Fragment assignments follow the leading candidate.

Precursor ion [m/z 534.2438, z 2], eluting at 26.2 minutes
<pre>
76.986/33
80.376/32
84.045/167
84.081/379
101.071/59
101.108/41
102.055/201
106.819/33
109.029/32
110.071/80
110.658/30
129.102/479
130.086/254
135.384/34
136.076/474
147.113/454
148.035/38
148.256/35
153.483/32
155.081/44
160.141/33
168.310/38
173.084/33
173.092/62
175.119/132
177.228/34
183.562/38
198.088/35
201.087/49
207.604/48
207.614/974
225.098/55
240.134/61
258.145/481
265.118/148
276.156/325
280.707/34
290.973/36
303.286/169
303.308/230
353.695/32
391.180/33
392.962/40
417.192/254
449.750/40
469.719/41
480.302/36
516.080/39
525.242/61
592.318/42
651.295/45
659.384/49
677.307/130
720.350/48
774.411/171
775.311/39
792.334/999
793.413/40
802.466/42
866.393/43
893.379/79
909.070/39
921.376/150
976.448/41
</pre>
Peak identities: 84.045 (immonium E-H2O), 84.081 (immonium K-NH3), 101.108 (immonium K), 102.055 (immonium E), 129.102 (y1-H2O), 130.086 (y1-NH3), 136.076 (immonium Y), 147.113 (y1), 258.145 (y2-H2O), 276.156 (y2), 391.180 (y3), 417.192 (b3), 525.242 (p-H2O++), 651.295 (y5), 677.307 (b5), 775.311 (b6-NH3), 792.334 (b6), 893.379 (y7-H2O), 921.376 (b7)
Interpretation: RMEPYDEK
Certainty: highly likely, 90%
Elemental formula: C45H70N12O16S | Calculated mass: 1066.4753 Da | Mass error: -2.2 ppm | Explained intensity: 60% | Bond coverage: 4 of 7 | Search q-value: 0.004 | Measured neutral mass: 1066.473 Da | Order not shown by the fragments: R1-E3, P4-Y5

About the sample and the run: In terms of species, the sample is from Mus musculus. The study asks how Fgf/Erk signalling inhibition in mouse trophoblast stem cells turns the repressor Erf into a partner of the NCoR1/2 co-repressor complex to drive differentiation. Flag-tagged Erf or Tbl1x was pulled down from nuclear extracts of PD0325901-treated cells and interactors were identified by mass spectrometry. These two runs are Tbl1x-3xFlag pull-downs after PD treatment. Sample conditions: strain: TSGFP trophoblast stem cell line; material: trophoblast stem cells; genotype: Tbl1x-3xFlag overexpression; treatment: PD0325901; dose: 3 µM; extract: anti-FLAG co-immunoprecipitation of nuclear extract, on-bead digest; method: Q Exactive HF. Proteins were cut into peptides with trypsin. Fragmentation technique: HCD.